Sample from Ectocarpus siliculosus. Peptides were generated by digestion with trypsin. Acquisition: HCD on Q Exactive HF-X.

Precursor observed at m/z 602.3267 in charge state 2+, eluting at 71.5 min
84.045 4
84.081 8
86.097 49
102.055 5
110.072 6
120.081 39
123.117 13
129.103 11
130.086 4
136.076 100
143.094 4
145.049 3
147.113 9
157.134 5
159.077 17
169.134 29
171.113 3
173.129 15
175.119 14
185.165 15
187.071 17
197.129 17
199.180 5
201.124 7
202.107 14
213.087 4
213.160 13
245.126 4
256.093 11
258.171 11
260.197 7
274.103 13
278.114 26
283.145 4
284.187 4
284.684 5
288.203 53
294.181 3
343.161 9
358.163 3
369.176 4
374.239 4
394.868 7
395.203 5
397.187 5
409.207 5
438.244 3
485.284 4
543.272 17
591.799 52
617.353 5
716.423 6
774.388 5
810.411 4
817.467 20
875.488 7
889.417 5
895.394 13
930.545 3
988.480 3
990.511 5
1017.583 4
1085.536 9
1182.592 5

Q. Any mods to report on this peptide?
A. No, none.

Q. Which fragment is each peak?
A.
m/z 84.045: immonium E-H2O
m/z 84.081: immonium K-NH3
m/z 86.097: immonium L/I
m/z 102.055: immonium E
m/z 129.103: y1-H2O
m/z 130.086: y1-NH3
m/z 147.113: y1
m/z 159.077: a2
m/z 187.071: b2
m/z 256.093: b3-H2O
m/z 260.197: y2
m/z 274.103: b3
m/z 358.163: internal DEL
m/z 369.176: b4-H2O
m/z 617.353: y5
m/z 716.423: y6
m/z 817.467: y7
m/z 930.545: y8
m/z 1017.583: y9

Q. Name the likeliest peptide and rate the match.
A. DASITVDELIK
Probability: 0.99
Probable co-eluting peptide: GGYFPVPPVDSFHDIR (3+), giving y1 175.119, b3 278.114, y2 288.203, y6 774.388, y7 889.417, y8 988.480, y9 1085.536, y10 1182.592